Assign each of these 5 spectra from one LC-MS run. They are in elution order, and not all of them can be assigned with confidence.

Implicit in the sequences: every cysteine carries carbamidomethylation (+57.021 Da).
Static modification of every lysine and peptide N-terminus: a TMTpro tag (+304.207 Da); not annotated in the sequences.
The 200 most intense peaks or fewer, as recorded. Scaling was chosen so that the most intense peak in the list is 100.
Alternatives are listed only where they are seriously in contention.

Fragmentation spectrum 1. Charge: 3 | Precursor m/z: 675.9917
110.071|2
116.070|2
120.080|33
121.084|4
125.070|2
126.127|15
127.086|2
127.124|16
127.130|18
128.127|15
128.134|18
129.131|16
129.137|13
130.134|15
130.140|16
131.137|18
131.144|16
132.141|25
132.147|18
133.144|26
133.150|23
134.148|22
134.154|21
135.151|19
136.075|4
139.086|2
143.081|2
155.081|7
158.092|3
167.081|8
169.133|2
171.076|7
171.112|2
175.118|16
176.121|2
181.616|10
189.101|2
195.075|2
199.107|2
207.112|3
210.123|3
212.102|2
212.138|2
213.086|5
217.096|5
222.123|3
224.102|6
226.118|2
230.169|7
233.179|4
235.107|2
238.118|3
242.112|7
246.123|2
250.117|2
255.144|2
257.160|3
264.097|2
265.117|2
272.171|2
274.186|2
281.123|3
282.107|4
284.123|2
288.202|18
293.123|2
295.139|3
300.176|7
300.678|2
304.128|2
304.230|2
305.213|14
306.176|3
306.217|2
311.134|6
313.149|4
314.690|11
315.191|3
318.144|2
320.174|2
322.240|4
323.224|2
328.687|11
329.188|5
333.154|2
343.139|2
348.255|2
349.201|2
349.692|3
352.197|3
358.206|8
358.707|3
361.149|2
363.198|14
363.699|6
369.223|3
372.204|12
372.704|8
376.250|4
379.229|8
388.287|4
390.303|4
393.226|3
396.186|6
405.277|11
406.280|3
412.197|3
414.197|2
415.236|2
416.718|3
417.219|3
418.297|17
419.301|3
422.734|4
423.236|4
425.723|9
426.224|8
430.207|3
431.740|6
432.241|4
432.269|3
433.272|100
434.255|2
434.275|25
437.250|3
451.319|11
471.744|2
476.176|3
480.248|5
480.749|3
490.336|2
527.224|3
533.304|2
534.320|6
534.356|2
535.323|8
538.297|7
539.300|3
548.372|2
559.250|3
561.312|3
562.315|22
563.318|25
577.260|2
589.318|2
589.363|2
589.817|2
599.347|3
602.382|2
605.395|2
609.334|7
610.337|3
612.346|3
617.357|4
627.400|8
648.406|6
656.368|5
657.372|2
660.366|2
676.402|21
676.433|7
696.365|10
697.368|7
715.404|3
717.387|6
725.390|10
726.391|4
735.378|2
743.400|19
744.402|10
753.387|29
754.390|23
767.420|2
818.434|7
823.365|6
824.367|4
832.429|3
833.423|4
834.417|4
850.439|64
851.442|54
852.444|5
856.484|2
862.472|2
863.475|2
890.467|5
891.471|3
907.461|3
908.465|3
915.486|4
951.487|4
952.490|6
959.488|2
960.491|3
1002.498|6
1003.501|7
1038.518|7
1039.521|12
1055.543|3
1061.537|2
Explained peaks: 175.12 -> y1 +R, 274.19 -> y2 +V, 437.25 -> y3 +Y, 538.30 -> y4 +T, 609.33 -> y5 +A, 696.37 -> y6 +S, 753.39 -> y7 +G, 850.44 -> y8 +P, 425.72 -> y8 2+, 951.49 -> y9 +T, 1038.52 -> y10 +S, 433.27 -> b1 +Q, 158.09 -> y1-NH3, 257.16 -> y2-NH3, 735.38 -> y7-H2O, 832.43 -> y8-H2O, 416.72 -> y8-H2O 2+, 599.35 -> b3-H3PO4, 656.37 -> b4-H3PO4, 743.40 -> b5-H3PO4, 823.37 -> b5-H2O, 890.47 -> b6-H3PO4, 405.28 -> a1, 127.09 -> int PG-CO, 155.08 -> int PG, 171.11 -> int TP-CO, 199.11 -> int TP, 207.11 -> int SF-CO, 217.10 -> int SF-H2O, 224.10 -> int PGS-H2O, 235.11 -> int SF, 242.11 -> int PGS, 265.12 -> int TY, 313.15 -> int PGSA, 414.20 -> int PGSAT, 577.26 -> int PGSATY, 120.08 -> immonium F, 136.08 -> immonium Y, 305.21 -> cleaved tag, 126.13 -> reporter ion, 127.12 -> reporter ion, 127.13 -> reporter ion, 128.13 -> reporter ion, 128.13 -> reporter ion, 129.13 -> reporter ion, 129.14 -> reporter ion, 130.13 -> reporter ion, 130.14 -> reporter ion, 131.14 -> reporter ion, 131.14 -> reporter ion, 132.14 -> reporter ion, 132.15 -> reporter ion, 133.14 -> reporter ion, 133.15 -> reporter ion, 134.15 -> reporter ion, 134.15 -> reporter ion, 135.15 -> reporter ion, 121.08 -> immonium F 13C, 176.12 -> y1 13C, 306.22 -> cleaved tag 13C, 406.28 -> a1 13C, 417.22 -> y8-H2O 2+ 13C, 426.22 -> y8 2+ 13C, 434.28 -> b1 13C, 539.30 -> y4 13C, 610.34 -> y5 13C, 657.37 -> b4-H3PO4 13C, 697.37 -> y6 13C, 744.40 -> b5-H3PO4 13C, 754.39 -> y7 13C, 824.37 -> b5-H2O 13C, 851.44 -> y8 13C, 852.44 -> y8 13C2, 891.47 -> b6-H3PO4 13C
Top hit: QPS(ph)GSFSTPGSATYVR
Posterior probability: 90%
Alternative assignments: QPSGS(ph)FSTPGSATYVR, probability 5%

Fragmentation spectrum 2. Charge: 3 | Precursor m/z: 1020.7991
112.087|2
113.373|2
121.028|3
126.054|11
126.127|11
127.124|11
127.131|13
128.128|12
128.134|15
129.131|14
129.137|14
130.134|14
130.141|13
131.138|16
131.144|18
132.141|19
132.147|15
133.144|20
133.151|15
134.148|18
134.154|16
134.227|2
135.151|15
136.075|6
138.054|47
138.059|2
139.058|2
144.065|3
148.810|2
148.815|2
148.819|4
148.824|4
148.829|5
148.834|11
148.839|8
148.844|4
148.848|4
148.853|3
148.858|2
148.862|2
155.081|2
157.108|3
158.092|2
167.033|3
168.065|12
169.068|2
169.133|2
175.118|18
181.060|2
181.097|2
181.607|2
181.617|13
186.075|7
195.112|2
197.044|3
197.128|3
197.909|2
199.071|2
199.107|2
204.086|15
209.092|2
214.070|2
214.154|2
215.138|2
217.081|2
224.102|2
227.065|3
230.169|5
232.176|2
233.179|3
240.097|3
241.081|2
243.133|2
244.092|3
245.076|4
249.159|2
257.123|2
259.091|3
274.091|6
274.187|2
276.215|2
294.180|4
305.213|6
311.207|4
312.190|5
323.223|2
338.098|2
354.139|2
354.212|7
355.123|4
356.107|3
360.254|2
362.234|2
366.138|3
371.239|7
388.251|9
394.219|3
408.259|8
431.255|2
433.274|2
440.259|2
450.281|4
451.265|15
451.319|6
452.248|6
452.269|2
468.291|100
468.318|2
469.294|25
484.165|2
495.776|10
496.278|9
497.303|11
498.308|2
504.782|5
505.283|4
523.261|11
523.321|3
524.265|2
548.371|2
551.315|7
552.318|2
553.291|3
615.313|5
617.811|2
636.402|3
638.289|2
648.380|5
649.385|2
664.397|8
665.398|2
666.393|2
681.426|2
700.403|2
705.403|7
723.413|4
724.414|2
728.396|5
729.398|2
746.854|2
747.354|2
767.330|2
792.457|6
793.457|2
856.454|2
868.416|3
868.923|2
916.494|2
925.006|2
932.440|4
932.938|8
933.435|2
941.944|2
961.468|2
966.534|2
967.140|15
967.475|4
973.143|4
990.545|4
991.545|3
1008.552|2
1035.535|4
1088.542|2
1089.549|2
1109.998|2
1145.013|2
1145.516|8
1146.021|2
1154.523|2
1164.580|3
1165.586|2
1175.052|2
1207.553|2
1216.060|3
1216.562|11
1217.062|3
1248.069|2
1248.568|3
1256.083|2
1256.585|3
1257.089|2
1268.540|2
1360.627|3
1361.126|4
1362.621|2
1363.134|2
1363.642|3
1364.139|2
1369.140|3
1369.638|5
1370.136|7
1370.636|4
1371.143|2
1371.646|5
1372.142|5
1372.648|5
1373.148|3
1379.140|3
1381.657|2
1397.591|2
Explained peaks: 175.12 -> y1 +R, 274.19 -> y2 +V, 371.24 -> y3 +P, 468.29 -> y4 +P, 452.25 -> b1 +M(ox), 615.31 -> b2 +Y, 728.40 -> b3 +L, 856.45 -> b4 +Q, 157.11 -> y1-H2O, 158.09 -> y1-NH3, 354.21 -> y3-NH3, 450.28 -> y4-H2O, 451.27 -> y4-NH3, 648.38 -> y6-H3PO4, 705.40 -> y7-H3PO4, 431.26 -> y8-H3PO4 2+, 990.55 -> y9-H3PO4, 495.78 -> y9-H3PO4 2+, 553.29 -> y10-H3PO4 2+, 617.81 -> y11-H3PO4 2+, 746.85 -> y13-H3PO4 2+, 932.44 -> y16-H3PO4 2+, 1256.08 -> y21-H3PO4 2+, 551.32 -> b2-CH4SO, 664.40 -> b3-CH4SO, 792.46 -> b4-CH4SO, 1035.54 -> b6-CH4SO, 1164.58 -> b7-CH4SO, 1248.07 -> b18-H3PO4 2+, 700.40 -> a3, 294.18 -> int PPV, 112.09 -> immonium R-NH3, 136.08 -> immonium Y, 305.21 -> cleaved tag, 126.13 -> reporter ion, 127.12 -> reporter ion, 127.13 -> reporter ion, 128.13 -> reporter ion, 128.13 -> reporter ion, 129.13 -> reporter ion, 129.14 -> reporter ion, 130.13 -> reporter ion, 130.14 -> reporter ion, 131.14 -> reporter ion, 131.14 -> reporter ion, 132.14 -> reporter ion, 132.15 -> reporter ion, 133.14 -> reporter ion, 133.15 -> reporter ion, 134.15 -> reporter ion, 134.15 -> reporter ion, 135.15 -> reporter ion, 452.27 -> y4-NH3 13C, 469.29 -> y4 13C, 496.28 -> y9-H3PO4 2+ 13C, 552.32 -> b2-CH4SO 13C, 649.39 -> y6-H3PO4 13C, 665.40 -> b3-CH4SO 13C, 729.40 -> b3 13C, 747.35 -> y13-H3PO4 2+ 13C, 793.46 -> b4-CH4SO 13C, 932.94 -> y16-H3PO4 2+ 13C, 933.44 -> y16-H3PO4 2+ 13C2, 991.55 -> y9-H3PO4 13C, 1165.59 -> b7-CH4SO 13C, 1248.57 -> b18-H3PO4 2+ 13C, 1256.59 -> y21-H3PO4 2+ 13C, 1257.09 -> y21-H3PO4 2+ 13C2
Top hit: M(ox)YLQQDELEEEEDERGPT(ph)PPVR
Posterior probability: 99%

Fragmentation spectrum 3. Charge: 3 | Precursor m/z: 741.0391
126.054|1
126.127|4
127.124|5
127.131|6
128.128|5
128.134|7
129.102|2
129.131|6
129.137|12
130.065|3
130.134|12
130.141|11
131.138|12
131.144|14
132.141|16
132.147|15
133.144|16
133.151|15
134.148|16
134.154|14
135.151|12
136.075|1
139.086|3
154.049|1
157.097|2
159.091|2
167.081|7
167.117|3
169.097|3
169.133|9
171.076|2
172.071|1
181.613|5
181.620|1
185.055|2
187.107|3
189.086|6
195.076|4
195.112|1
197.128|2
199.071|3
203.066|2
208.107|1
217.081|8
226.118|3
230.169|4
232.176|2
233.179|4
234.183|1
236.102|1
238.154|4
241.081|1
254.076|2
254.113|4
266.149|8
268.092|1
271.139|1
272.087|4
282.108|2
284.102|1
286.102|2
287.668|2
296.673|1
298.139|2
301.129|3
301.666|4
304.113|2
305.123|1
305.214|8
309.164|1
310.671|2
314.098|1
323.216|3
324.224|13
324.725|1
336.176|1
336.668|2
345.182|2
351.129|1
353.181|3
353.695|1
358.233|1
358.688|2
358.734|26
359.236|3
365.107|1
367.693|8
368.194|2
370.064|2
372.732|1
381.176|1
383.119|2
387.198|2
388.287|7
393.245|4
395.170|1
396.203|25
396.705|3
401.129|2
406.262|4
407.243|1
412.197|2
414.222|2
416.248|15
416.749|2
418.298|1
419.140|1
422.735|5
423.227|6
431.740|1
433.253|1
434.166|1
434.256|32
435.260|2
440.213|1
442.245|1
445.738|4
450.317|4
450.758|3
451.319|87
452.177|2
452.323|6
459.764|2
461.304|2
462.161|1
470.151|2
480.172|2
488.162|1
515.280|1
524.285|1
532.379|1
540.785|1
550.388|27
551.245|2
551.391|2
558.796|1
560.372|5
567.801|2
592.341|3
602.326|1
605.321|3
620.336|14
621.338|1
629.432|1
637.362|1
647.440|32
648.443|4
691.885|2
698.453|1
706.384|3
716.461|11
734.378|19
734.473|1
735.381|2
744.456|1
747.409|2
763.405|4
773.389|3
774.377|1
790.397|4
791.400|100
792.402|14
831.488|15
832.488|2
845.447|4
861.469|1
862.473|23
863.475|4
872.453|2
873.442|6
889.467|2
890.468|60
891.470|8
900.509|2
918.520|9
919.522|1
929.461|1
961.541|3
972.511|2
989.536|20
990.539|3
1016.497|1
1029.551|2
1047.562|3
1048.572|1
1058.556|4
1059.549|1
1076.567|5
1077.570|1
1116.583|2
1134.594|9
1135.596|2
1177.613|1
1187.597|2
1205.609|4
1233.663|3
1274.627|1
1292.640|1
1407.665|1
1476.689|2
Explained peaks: 451.32 -> y1 +K, 550.39 -> y2 +V, 647.44 -> y3 +P, 324.22 -> y3 2+, 929.46 -> y5 +DS(ph), 1016.50 -> y6 +S, 434.26 -> b1 +E, 620.34 -> b2 +W, 734.38 -> b3 +N, 791.40 -> b4 +G, 890.47 -> b5 +V, 989.54 -> b6 +V, 1076.57 -> b7 +S, 1205.61 -> b8 +E, 1292.64 -> b9 +S, 1407.67 -> b10 +D, 532.38 -> y2-H2O, 629.43 -> y3-H2O, 716.46 -> y4-H3PO4, 358.73 -> y4-H3PO4 2+, 831.49 -> y5-H3PO4, 416.25 -> y5-H3PO4 2+, 918.52 -> y6-H3PO4, 459.76 -> y6-H3PO4 2+, 1047.56 -> y7-H3PO4, 524.29 -> y7-H3PO4 2+, 1134.59 -> y8-H3PO4, 567.80 -> y8-H3PO4 2+, 1233.66 -> y9-H3PO4, 845.45 -> y13-H3PO4 2+, 602.33 -> b2-H2O, 773.39 -> b4-H2O, 774.38 -> b4-NH3, 872.45 -> b5-H2O, 873.44 -> b5-NH3, 972.51 -> b6-NH3, 1058.56 -> b7-H2O, 1187.60 -> b8-H2O, 1274.63 -> b9-H2O, 1476.69 -> b11-H3PO4, 406.26 -> a1, 592.34 -> a2, 706.38 -> a3, 763.41 -> a4, 862.47 -> a5, 961.54 -> a6, 1048.57 -> a7, 1177.61 -> a8, 129.10 -> int GV-CO, 157.10 -> int GV, 169.10 -> int VS-H2O, 169.13 -> int PV-CO, 172.07 -> int NG, 185.06 -> int SD-H2O, 187.11 -> int VS, 189.09 -> int SE-CO, 197.13 -> int PV, 199.07 -> int SE-H2O, 203.07 -> int SD, 217.08 -> int SE, 271.14 -> int NGV, 286.10 -> int SES-H2O, 301.13 -> int WN, 304.11 -> int SES, 370.06 -> int SDS(ph), 419.14 -> int SESD, 159.09 -> immonium W, 305.21 -> cleaved tag, 126.13 -> reporter ion, 127.12 -> reporter ion, 127.13 -> reporter ion, 128.13 -> reporter ion, 128.13 -> reporter ion, 129.13 -> reporter ion, 129.14 -> reporter ion, 130.13 -> reporter ion, 130.14 -> reporter ion, 131.14 -> reporter ion, 131.14 -> reporter ion, 132.14 -> reporter ion, 132.15 -> reporter ion, 133.14 -> reporter ion, 133.15 -> reporter ion, 134.15 -> reporter ion, 134.15 -> reporter ion, 135.15 -> reporter ion, 324.73 -> y3 2+ 13C, 359.24 -> y4-H3PO4 2+ 13C, 416.75 -> y5-H3PO4 2+ 13C, 435.26 -> b1 13C, 452.32 -> y1 13C, 551.39 -> y2 13C, 621.34 -> b2 13C, 648.44 -> y3 13C, 735.38 -> b3 13C, 792.40 -> b4 13C, 832.49 -> y5-H3PO4 13C, 863.48 -> a5 13C, 891.47 -> b5 13C, 919.52 -> y6-H3PO4 13C, 990.54 -> b6 13C, 1077.57 -> b7 13C, 1135.60 -> y8-H3PO4 13C
Top hit: EWNGVVSESDS(ph)PVK
Posterior probability: 99%

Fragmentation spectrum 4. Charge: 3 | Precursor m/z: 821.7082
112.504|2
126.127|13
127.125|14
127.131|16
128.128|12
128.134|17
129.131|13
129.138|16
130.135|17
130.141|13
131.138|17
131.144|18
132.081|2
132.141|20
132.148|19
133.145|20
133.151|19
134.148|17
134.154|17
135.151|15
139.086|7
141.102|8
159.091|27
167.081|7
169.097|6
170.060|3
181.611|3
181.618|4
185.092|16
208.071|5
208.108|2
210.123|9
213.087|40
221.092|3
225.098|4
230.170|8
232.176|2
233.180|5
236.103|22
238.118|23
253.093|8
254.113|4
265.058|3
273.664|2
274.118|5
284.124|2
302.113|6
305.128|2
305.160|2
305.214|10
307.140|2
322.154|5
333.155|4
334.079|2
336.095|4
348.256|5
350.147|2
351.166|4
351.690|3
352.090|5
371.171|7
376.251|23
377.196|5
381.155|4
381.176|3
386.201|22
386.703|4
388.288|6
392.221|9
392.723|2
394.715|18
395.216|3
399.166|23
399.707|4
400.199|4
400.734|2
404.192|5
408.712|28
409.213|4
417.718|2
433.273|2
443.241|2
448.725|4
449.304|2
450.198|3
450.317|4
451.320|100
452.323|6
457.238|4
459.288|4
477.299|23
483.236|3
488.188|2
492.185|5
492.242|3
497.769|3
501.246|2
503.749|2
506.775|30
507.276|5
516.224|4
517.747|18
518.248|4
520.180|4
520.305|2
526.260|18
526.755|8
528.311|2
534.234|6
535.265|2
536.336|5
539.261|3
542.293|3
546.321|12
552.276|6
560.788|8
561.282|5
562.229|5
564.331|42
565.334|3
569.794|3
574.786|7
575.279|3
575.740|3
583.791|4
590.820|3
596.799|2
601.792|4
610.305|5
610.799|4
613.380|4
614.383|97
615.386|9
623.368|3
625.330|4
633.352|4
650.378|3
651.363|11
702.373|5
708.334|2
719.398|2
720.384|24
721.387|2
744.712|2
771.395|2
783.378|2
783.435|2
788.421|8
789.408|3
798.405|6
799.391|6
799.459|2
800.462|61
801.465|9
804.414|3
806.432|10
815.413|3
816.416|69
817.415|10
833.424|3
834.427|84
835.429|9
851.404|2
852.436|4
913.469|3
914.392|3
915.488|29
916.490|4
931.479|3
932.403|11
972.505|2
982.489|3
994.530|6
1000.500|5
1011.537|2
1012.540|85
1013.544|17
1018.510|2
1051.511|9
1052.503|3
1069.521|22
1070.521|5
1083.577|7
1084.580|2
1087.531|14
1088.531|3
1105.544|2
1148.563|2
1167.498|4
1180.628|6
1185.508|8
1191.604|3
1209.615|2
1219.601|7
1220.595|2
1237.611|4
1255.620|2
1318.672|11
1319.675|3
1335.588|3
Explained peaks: 451.32 -> y1 +K, 614.38 -> y2 +Y, 800.46 -> y3 +W, 400.73 -> y3 2+, 915.49 -> y4 +D, 1012.54 -> y5 +P, 506.78 -> y5 2+, 1083.58 -> y6 +A, 542.29 -> y6 2+, 1180.63 -> y7 +P, 590.82 -> y7 2+, 376.25 -> b1 +A, 477.30 -> b2 +T, 564.33 -> b3 +S, 651.36 -> b4 +S, 932.40 -> b6 +S(ph)N, 783.44 -> y3-NH3, 392.22 -> y3-NH3 2+, 994.53 -> y5-H2O, 497.77 -> y5-H2O 2+, 625.33 -> y8-H3PO4 2+, 459.29 -> b2-H2O, 546.32 -> b3-H2O, 633.35 -> b4-H2O, 720.38 -> b5-H3PO4, 834.43 -> b6-H3PO4, 914.39 -> b6-H2O, 931.48 -> b7-H3PO4, 1018.51 -> b8-H3PO4, 1185.51 -> b9-H3PO4, 348.26 -> a1, 449.30 -> a2, 536.34 -> a3, 623.37 -> a4, 141.10 -> int PA-CO, 167.08 -> int PS-H2O, 169.10 -> int PA, 185.09 -> int PS, 213.09 -> int PD, 265.06 -> int S(ph)P, 274.12 -> int DW-CO, 284.12 -> int APD, 302.11 -> int DW, 322.15 -> int WY-CO, 334.08 -> int PSS(ph)-H2O, 336.10 -> int S(ph)PA, 350.15 -> int WY, 352.09 -> int PSS(ph), 381.18 -> int PAPD, 399.17 -> int PDW, 520.18 -> int PSS(ph)PA, 562.23 -> int PDWY, 159.09 -> immonium W, 305.21 -> cleaved tag, 126.13 -> reporter ion, 127.13 -> reporter ion, 127.13 -> reporter ion, 128.13 -> reporter ion, 128.13 -> reporter ion, 129.13 -> reporter ion, 129.14 -> reporter ion, 130.14 -> reporter ion, 130.14 -> reporter ion, 131.14 -> reporter ion, 131.14 -> reporter ion, 132.14 -> reporter ion, 132.15 -> reporter ion, 133.15 -> reporter ion, 133.15 -> reporter ion, 134.15 -> reporter ion, 134.15 -> reporter ion, 135.15 -> reporter ion, 392.72 -> y3-NH3 2+ 13C, 452.32 -> y1 13C, 507.28 -> y5 2+ 13C, 565.33 -> b3 13C, 615.39 -> y2 13C, 721.39 -> b5-H3PO4 13C, 801.47 -> y3 13C, 835.43 -> b6-H3PO4 13C, 916.49 -> y4 13C, 1013.54 -> y5 13C, 1084.58 -> y6 13C
Top hit: ATSSS(ph)NPSS(ph)PAPDWYK
Posterior probability: 85%
Alternative assignments: ATSSSNPS(ph)S(ph)PAPDWYK, probability 5%; ATSSS(ph)NPS(ph)SPAPDWYK, probability 5%

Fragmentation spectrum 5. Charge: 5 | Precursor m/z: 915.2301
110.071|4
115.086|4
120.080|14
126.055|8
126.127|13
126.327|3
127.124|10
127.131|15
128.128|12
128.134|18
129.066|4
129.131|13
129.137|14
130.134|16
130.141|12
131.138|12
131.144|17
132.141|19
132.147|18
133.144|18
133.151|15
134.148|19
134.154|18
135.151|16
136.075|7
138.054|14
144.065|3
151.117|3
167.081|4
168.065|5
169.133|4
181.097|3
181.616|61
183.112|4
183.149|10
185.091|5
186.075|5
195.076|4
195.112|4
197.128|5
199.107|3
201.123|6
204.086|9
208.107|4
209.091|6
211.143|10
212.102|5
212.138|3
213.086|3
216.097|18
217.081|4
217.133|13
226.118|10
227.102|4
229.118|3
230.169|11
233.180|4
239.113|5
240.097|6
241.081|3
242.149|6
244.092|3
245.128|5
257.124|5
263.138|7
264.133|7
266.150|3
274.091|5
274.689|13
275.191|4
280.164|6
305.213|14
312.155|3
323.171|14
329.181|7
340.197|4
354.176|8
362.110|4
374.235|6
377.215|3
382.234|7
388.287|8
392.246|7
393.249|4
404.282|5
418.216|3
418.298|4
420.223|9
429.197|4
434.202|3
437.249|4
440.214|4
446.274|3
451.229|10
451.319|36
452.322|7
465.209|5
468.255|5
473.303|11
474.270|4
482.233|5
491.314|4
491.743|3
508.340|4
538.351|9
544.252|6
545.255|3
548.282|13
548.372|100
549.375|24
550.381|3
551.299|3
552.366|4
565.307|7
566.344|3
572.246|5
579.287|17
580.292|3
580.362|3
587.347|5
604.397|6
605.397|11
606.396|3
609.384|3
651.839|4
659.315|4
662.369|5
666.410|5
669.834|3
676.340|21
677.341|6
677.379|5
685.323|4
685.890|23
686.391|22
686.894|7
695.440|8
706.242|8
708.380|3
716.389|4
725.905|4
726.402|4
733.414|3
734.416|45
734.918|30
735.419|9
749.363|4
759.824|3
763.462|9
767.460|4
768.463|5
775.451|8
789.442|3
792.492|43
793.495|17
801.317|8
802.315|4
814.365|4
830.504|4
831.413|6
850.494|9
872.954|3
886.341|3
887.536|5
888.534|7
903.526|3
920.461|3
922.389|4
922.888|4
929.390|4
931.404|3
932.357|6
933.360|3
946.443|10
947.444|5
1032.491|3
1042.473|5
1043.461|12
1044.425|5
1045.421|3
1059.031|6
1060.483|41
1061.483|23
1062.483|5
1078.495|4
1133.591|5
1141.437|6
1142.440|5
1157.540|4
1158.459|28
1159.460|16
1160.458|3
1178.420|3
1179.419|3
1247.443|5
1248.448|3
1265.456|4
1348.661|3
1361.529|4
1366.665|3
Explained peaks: 451.32 -> y1 +K, 548.37 -> y2 +P, 274.69 -> y2 2+, 695.44 -> y3 +F, 792.49 -> y4 +P, 685.89 -> y9 2+, 734.42 -> y10 2+ +P, 685.32 -> b3 +S(ph)VN, 814.37 -> b4 +E, 929.39 -> b5 +D, 1044.43 -> b6 +D, 1158.46 -> b7 +N, 903.53 -> y5-NH3, 677.38 -> y9-NH3 2+, 725.91 -> y10-NH3 2+, 473.30 -> b2-H3PO4, 587.35 -> b3-H3PO4, 716.39 -> b4-H3PO4, 831.41 -> b5-H3PO4, 946.44 -> b6-H3PO4, 1060.48 -> b7-H3PO4, 1141.44 -> b7-NH3, 1157.54 -> b8-H3PO4, 323.17 -> int QPP, 329.18 -> int ISQ, 354.18 -> int PQQ, 362.11 -> int PPS(ph), 420.22 -> int QPPP, 440.21 -> int PIGGD, 451.23 -> int PPQQ, 482.23 -> int PQQQ, 548.28 -> int PPPQQ, 572.25 -> int PPS(ph)PI, 579.29 -> int PPQQQ, 676.34 -> int PPPQQQ, 120.08 -> immonium F, 305.21 -> cleaved tag, 126.13 -> reporter ion, 127.12 -> reporter ion, 127.13 -> reporter ion, 128.13 -> reporter ion, 128.13 -> reporter ion, 129.13 -> reporter ion, 129.14 -> reporter ion, 130.13 -> reporter ion, 130.14 -> reporter ion, 131.14 -> reporter ion, 131.14 -> reporter ion, 132.14 -> reporter ion, 132.15 -> reporter ion, 133.14 -> reporter ion, 133.15 -> reporter ion, 134.15 -> reporter ion, 134.15 -> reporter ion, 135.15 -> reporter ion, 275.19 -> y2 2+ 13C, 452.32 -> y1 13C, 549.38 -> y2 13C, 550.38 -> y2 13C2, 580.29 -> int PPQQQ 13C, 677.34 -> int PPPQQQ 13C, 686.39 -> y9 2+ 13C, 686.89 -> y9 2+ 13C2, 726.40 -> y10-NH3 2+ 13C, 734.92 -> y10 2+ 13C, 735.42 -> y10 2+ 13C2, 793.50 -> y4 13C, 947.44 -> b6-H3PO4 13C, 1045.42 -> b6 13C, 1061.48 -> b7-H3PO4 13C, 1062.48 -> b7-H3PO4 13C2, 1142.44 -> b7-NH3 13C, 1159.46 -> b7 13C, 1160.46 -> b7 13C2
Top hit: S(ph)VNEDDNPPS(ph)PIGGDMMDSLISQLQPPPQQQPFPK
Posterior probability: 80%

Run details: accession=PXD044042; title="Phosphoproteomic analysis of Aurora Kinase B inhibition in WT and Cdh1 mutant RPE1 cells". The material is from Homo sapiens. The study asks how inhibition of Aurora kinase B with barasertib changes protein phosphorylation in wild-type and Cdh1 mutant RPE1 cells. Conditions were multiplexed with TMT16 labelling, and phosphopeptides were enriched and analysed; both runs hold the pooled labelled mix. Cleaved with trypsin. Instrument: Orbitrap Eclipse, HCD.